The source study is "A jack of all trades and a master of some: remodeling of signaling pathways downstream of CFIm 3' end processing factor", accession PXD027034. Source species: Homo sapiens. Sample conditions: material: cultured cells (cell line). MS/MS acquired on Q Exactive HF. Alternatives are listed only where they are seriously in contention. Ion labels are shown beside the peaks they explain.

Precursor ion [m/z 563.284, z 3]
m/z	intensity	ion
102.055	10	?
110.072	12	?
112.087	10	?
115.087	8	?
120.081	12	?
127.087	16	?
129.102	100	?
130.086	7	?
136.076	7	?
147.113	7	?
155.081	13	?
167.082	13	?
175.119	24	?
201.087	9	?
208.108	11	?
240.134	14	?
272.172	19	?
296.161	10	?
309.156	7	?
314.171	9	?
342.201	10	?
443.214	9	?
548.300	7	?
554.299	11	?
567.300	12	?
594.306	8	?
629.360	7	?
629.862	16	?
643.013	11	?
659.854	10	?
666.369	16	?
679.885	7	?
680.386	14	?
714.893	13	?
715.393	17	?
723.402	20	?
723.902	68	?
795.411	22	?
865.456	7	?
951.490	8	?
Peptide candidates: none found